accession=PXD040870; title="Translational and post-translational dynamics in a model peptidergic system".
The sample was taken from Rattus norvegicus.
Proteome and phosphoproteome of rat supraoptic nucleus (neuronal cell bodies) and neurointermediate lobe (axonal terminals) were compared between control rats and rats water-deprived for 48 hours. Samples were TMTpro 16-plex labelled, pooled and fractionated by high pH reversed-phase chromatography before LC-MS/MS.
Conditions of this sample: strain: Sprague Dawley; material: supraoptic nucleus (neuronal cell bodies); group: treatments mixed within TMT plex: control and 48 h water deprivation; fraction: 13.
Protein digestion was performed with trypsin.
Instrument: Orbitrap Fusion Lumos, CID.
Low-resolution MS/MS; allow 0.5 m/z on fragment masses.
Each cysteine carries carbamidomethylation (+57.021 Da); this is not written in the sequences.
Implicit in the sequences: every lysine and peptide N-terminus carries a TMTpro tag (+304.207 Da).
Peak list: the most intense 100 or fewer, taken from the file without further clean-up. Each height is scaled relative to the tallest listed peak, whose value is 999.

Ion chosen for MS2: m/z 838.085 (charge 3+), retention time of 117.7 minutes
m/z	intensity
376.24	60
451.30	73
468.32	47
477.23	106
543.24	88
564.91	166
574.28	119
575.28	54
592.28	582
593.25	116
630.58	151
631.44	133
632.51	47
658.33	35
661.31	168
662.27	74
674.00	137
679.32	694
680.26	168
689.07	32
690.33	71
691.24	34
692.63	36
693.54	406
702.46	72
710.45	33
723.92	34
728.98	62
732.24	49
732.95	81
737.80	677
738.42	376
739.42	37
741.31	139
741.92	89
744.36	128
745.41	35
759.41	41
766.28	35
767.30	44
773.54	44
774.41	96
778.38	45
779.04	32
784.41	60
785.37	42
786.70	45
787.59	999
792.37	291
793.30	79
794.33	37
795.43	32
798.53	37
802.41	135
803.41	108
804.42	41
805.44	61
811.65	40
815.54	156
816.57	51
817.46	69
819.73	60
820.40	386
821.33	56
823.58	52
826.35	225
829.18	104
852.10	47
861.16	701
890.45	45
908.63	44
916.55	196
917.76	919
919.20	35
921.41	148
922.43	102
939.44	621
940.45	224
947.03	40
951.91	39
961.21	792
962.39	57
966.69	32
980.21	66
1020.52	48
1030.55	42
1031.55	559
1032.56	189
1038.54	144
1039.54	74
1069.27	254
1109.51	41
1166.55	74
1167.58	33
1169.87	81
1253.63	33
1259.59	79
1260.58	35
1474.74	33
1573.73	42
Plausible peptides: {"YYLATDPMSGAVFLSDTNSR": "99%"}
Mods: only the fixed ones; Formula: C105[13C]7H171N25[15N]2O36S; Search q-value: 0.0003; Neutral mass: 2511.233 Da; Stretches of unproven order: Y2-L3, N18-S19
Explained peaks: 376.24 [y3] | 477.23 [y4] | 592.28 [y5] | 679.32 [y6] | 792.37 [y7] | 939.44 [y8] | 1038.54 [y9] | 1109.51 [y10] | 1166.55 [y11] | 1253.63 [y12] | 741.31 [y14^2] | 468.32 [b1] | 744.36 [b3] | 815.54 [b4] | 916.55 [b5] | 1031.55 [b6] | 564.91 [b7^2] | 1259.59 [b8] | 630.58 [b8^2] | 674.00 [b9^2] | 702.46 [b10^2] | 1474.74 [b11] | 737.80 [b11^2] | 1573.73 [b12] | 787.59 [b12^2] | 861.16 [b13^2] | 917.76 [b14^2] | 961.21 [b15^2] | 1069.27 [b17^2] | 1169.87 [b19^2] | 574.28 [y5-H2O] | 661.31 [y6-H2O] | 774.41 [y7-H2O] | 921.41 [y8-H2O] | 1020.52 [y9-H2O] | 593.25 [y5 M+1] | 680.26 [y6 M+1] | 745.41 [b3 M+1] | 793.30 [y7 M+1] | 816.57 [b4 M+1] | 940.45 [y8 M+1] | 1032.56 [b6 M+1] | 1039.54 [y9 M+1] | 1167.58 [y11 M+1] | 1260.58 [b8 M+1]